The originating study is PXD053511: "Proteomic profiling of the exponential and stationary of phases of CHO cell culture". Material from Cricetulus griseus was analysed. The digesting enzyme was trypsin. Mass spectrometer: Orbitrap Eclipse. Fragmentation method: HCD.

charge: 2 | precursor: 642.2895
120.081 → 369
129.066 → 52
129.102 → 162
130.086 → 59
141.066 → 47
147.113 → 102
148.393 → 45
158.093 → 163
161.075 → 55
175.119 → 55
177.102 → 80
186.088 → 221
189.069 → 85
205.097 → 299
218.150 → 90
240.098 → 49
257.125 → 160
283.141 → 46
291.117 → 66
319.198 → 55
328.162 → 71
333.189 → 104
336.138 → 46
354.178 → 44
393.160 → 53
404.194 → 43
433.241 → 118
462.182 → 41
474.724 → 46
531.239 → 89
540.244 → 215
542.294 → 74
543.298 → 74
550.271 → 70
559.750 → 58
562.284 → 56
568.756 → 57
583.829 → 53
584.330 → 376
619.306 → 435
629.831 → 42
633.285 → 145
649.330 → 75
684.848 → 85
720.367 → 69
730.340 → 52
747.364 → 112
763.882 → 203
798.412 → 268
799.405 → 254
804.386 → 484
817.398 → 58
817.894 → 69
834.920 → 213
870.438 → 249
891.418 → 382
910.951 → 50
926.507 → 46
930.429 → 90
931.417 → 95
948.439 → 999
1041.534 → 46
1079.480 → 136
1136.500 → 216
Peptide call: FGMGSGQGENTAK
Reliability: almost certain, 99%
Formula: C52H82N16O20S
Precursor mass error: +2.5 ppm
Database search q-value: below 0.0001
Precursor neutral mass: 1282.564 Da
Peak assignments:
120.081 → 369 [Imm-F]
129.066 → 52 [unknown]
129.102 → 162 [y_1-H2O]
130.086 → 59 [y_1-NH3]
141.066 → 47 [unknown]
147.113 → 102 [y_1]
148.393 → 45 [unknown]
158.093 → 163 [internal-GQ-CO]
161.075 → 55 [internal-GM-CO]
175.119 → 55 [unknown]
177.102 → 80 [a_2]
186.088 → 221 [internal-GQ]
189.069 → 85 [internal-GM]
205.097 → 299 [b_2]
218.150 → 90 [y_2]
240.098 → 49 [unknown]
257.125 → 160 [unknown]
283.141 → 46 [unknown]
291.117 → 66 [unknown]
319.198 → 55 [y_3]
328.162 → 71 [unknown]
333.189 → 104 [unknown]
336.138 → 46 [b_3]
354.178 → 44 [unknown]
393.160 → 53 [b_4]
404.194 → 43 [unknown]
433.241 → 118 [y_4]
462.182 → 41 [b_5-H2O]
474.724 → 46 [y_10++]
531.239 → 89 [y_11-H2O++]
540.244 → 215 [y_11++]
542.294 → 74 [unknown]
543.298 → 74 [unknown]
550.271 → 70 [unknown]
559.750 → 58 [y_12-H2O++]
562.284 → 56 [y_5]
568.756 → 57 [y_12++]
583.829 → 53 [unknown]
584.330 → 376 [unknown]
619.306 → 435 [y_6]
629.831 → 42 [unknown]
633.285 → 145 [parent-H2O++]
649.330 → 75 [unknown]
684.848 → 85 [unknown]
720.367 → 69 [unknown]
730.340 → 52 [y_7-NH3]
747.364 → 112 [y_7]
763.882 → 203 [unknown]
798.412 → 268 [unknown]
799.405 → 254 [unknown]
804.386 → 484 [y_8]
817.398 → 58 [unknown]
817.894 → 69 [unknown]
834.920 → 213 [unknown]
870.438 → 249 [unknown]
891.418 → 382 [y_9]
910.951 → 50 [unknown]
926.507 → 46 [unknown]
930.429 → 90 [y_10-H2O]
931.417 → 95 [y_10-NH3]
948.439 → 999 [y_10]
1041.534 → 46 [unknown]
1079.480 → 136 [y_11]
1136.500 → 216 [y_12]